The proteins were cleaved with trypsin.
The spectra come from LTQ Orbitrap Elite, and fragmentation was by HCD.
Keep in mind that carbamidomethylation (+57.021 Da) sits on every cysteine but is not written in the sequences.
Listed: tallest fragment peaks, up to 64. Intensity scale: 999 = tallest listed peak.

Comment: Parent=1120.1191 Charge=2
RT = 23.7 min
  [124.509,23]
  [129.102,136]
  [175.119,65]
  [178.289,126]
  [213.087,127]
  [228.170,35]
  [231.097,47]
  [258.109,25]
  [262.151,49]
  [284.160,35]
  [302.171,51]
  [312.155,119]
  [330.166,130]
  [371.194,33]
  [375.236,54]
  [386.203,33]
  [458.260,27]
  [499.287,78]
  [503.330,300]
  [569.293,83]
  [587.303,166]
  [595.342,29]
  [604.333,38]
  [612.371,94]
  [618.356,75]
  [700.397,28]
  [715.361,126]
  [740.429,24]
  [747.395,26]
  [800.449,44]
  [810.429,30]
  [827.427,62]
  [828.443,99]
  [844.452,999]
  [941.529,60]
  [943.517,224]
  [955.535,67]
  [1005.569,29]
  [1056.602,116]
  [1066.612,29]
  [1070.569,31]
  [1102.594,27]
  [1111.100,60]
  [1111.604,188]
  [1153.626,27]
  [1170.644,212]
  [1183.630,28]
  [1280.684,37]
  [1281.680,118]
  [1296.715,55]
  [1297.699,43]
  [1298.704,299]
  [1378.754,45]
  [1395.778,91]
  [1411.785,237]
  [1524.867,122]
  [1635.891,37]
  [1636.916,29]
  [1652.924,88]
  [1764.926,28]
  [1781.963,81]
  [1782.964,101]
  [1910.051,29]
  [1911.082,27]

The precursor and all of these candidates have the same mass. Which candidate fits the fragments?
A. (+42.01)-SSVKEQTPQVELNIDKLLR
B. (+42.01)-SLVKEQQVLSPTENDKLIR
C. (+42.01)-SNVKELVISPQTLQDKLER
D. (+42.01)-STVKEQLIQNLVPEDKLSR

Option D, (+42.01)-STVKEQLIQNLVPEDKLSR. A count of matched b and y ions gives 1 for A, 1 for B, 1 for C and 27 for D.

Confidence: 99%
Labelled peaks: y1 at 175.119, b2-H2O at 213.087, VK internal at 228.170, b2 at 231.097, EQ internal at 258.109, y2 at 262.151, a3 at 302.171, b3-H2O at 312.155, b3 at 330.166, EQL internal at 371.194, y3 at 375.236, KEQ internal at 386.203, b4 at 458.260, KEQL internal at 499.287, y4 at 503.330, b5-H2O at 569.293, b5 at 587.303, y5 at 618.356, b6 at 715.361, y6 at 747.395, a7 at 800.449, b7-H2O at 810.429, y7-NH3 at 827.427, b7 at 828.443, y7 at 844.452, b8 at 941.529, y8 at 943.517, y16++ at 955.535, y9 at 1056.602, precursor-H2O++ at 1111.100, precursor-NH3++ at 1111.604, y10-NH3 at 1153.626, y10 at 1170.644, b10 at 1183.630, y11-H2O at 1280.684, y11-NH3 at 1281.680, b11 at 1296.715, y11 at 1298.704, b12-NH3 at 1378.754, b12 at 1395.778, y12 at 1411.785, y13 at 1524.867, y14-NH3 at 1635.891, y14 at 1652.924, y15 at 1781.963, y15 13C at 1782.964, y16 at 1910.051